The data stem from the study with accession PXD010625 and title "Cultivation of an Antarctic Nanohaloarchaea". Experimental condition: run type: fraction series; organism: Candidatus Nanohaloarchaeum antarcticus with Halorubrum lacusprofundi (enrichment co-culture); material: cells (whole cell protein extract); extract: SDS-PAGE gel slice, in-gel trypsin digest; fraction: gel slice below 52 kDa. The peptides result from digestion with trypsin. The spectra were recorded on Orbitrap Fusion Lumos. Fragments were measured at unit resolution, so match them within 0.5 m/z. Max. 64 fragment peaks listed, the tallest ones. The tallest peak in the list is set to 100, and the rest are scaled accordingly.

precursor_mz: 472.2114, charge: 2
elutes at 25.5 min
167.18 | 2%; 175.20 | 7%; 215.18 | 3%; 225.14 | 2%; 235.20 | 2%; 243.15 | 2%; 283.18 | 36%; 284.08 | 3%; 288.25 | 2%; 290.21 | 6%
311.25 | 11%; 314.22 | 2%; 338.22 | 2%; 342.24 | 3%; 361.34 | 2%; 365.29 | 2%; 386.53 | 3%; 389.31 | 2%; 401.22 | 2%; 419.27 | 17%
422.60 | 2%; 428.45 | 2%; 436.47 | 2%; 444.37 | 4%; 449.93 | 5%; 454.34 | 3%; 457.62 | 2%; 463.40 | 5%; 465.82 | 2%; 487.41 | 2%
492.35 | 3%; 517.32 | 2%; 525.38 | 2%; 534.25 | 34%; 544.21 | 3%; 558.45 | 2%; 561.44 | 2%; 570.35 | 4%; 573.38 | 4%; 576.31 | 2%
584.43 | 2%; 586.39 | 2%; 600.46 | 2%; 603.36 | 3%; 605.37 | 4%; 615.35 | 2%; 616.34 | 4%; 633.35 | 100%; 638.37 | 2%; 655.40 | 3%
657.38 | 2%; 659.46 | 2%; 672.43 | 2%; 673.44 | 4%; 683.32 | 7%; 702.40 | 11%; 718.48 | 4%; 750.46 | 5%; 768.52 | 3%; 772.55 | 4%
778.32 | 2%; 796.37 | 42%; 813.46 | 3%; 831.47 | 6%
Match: FYVDEDR
Confidence: high, 99%
Alternative assignments: none close
Mods: none | Precursor error: -0.1 ppm | Share of listed intensity explained: 62% | Backbone bonds with an ion: 6 of 6 | Order taken from the database: none
Labelled peaks: 175.20 y1, 283.18 a2, 290.21 y2, 311.25 b2, 419.27 y3, 517.32 y4-17, 534.25 y4, 616.34 y5-17, 633.35 y5, 796.37 y6